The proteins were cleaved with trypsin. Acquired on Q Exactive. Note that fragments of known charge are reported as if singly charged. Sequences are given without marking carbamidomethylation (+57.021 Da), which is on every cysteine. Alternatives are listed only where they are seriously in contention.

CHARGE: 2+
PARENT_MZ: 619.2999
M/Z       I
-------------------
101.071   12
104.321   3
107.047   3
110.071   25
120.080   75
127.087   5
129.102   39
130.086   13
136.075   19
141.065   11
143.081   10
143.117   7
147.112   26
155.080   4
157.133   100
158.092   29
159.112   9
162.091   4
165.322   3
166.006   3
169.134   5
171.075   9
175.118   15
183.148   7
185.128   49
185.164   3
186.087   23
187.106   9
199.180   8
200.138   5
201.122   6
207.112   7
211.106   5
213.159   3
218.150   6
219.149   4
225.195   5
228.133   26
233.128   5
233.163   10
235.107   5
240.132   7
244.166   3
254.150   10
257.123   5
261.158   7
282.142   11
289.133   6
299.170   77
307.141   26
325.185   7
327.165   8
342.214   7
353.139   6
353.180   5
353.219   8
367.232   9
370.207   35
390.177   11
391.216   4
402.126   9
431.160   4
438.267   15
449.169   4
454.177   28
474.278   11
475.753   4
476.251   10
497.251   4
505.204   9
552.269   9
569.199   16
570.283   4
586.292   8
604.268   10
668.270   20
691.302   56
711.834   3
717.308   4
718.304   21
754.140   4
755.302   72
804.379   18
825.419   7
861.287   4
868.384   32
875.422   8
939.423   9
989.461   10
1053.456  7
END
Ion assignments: 157.133 -> a2, 299.170 -> b3, 755.302 -> y6, 691.302 -> y6-64, 185.128 -> b2, 129.102 -> y1-18, 370.207 -> b4, 868.384 -> y7, 158.092 -> int NA-28, 454.177 -> y3, 307.141 -> y2, 147.112 -> y1, 228.133 -> int LN, 186.087 -> int NA, 668.270 -> y5, 569.199 -> y4, 130.086 -> y1-17, 390.177 -> y3-64, 282.142 -> b3-17, 989.461 -> y9-64, 505.204 -> y4-64, 159.112 -> int SV-28, 939.423 -> y8, 187.106 -> int SV, 875.422 -> y8-64, 342.214 -> a4, 1053.456 -> y9, 289.133 -> y2-18, 201.122 -> int LS, 200.138 -> int LN-28, 353.180 -> b4-17, 449.169 -> int SVDM[+15.9949]
Best candidate: ALNALSVDM[+15.9949]CK (very strong, 99%)
Modifications: oxidation on M9; Precursor error: +0.8 ppm; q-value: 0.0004; Neutral mass: 1236.585 Da; Order not fixed by the main ion series: A1-L2